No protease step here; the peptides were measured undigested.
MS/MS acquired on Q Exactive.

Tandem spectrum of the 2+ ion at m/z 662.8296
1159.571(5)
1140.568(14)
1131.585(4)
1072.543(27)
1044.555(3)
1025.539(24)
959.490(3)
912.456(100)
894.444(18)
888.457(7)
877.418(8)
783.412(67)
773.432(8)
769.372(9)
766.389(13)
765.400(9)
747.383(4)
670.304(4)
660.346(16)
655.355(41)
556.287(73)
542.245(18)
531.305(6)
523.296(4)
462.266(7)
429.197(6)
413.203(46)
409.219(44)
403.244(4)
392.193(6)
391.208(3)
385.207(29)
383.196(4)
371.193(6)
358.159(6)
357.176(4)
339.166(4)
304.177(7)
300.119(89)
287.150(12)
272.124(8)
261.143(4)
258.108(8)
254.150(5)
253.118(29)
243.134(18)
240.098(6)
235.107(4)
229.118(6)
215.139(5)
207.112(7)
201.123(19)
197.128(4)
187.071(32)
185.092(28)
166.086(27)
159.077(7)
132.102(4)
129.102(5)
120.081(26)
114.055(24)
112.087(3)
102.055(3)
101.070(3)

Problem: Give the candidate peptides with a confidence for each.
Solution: {"[+42.0106]-AADIEQVFRSF": "99%"}

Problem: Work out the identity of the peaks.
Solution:
166.086	y1 +F
253.118	y2 +S
409.219	y3 +R
556.287	y4 +F
655.355	y5 +V
783.412	y6 +Q
912.456	y7 +E
1025.539	y8 +I
1140.568	y9 +D
114.055	b1 +[+42.0106]-A
185.092	b2 +A
300.119	b3 +D
413.203	b4 +I
542.245	b5 +E
670.304	b6 +Q
769.372	b7 +V
1072.543	b9 +FR
1159.571	b10 +S
235.107	y2-H2O
391.208	y3-H2O
392.193	y3-NH3
765.400	y6-H2O
766.389	y6-NH3
894.444	y7-H2O
272.124	a3
385.207	a4
1131.585	a10
159.077	internal AD-CO
187.071	internal AD
201.123	internal DI-CO
215.139	internal IE-CO
229.118	internal DI
240.098	internal EQ-H2O
243.134	internal IE
258.108	internal EQ
304.177	internal FR
339.166	internal EQV-H2O
357.176	internal EQV
358.159	internal DIE
371.193	internal IEQ
403.244	internal VFR
429.197	internal ADIE
531.305	internal QVFR
101.070	imm Q
102.055	imm E
112.087	imm R-NH3
120.081	imm F